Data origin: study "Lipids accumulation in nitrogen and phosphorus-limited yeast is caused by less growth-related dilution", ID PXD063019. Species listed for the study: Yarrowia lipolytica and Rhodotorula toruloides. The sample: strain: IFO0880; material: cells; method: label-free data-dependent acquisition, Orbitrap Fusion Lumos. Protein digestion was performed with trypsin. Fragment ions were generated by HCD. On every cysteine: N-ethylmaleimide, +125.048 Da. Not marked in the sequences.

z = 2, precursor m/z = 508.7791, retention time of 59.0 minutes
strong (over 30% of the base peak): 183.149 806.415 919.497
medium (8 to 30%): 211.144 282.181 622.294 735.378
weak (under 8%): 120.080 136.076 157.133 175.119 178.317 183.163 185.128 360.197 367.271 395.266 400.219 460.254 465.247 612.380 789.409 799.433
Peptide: PLALDFNAR
Confidence in the match: very strong, 99%
Modified residues: none | Calculated monoisotopic mass: 1015.5451 Da | Explained intensity: 96% | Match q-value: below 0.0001 | Observed mass: 1015.544 Da
Fragment annotation: 120.08 immonium F; 157.13 LA-CO internal; 175.12 y1; 183.15 a2; 185.13 LA internal; 211.14 b2; 282.18 b3; 360.20 y3; 367.27 a4; 395.27 b4; 460.25 y8^2; 622.29 y5; 735.38 y6; 806.42 y7; 919.50 y8